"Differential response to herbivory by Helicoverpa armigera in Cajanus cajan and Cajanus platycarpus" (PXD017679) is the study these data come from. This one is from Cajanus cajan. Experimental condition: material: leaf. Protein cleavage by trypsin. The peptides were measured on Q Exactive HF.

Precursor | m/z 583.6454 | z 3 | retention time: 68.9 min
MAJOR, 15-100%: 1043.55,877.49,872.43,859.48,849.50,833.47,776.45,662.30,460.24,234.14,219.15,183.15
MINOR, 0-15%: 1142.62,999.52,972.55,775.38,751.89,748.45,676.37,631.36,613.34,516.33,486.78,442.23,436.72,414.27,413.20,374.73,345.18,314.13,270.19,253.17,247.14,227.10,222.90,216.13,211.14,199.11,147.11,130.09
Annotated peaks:
  147.11 y1
  234.14 y2
  460.24 y4
  662.30 y6
  775.38 y7
  872.43 y8
  436.72 y8^2+
  751.89 y13^2+
  247.14 b2
  516.33 b4
  776.45 b6
  877.49 b7
  130.09 y1-NH3
  216.13 y2-H2O
  345.18 y3-H2O
  442.23 y4-H2O
  859.48 b7-H2O
  219.15 a2
  748.45 a6
  849.50 a7
  183.15 int(PI-CO)
  199.11 int(TP)
  211.14 int(PI)
  227.10 int(PE)
  270.19 int(IR)
  314.13 int(PES)
  413.20 int(PISD)
Assignment: FVIRPYTPISDPESK
Chance of being right: 0.99
Close rivals: none close
Mods: none
Elemental formula: C81H125N19O24
Precursor error: -0.1 ppm
Intensity explained: 81%
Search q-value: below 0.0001
Neutral mass: 1747.914 Da
Stretches of unproven order: F1-V2, I3-R4, P5-Y6, S10-D11, P12-E13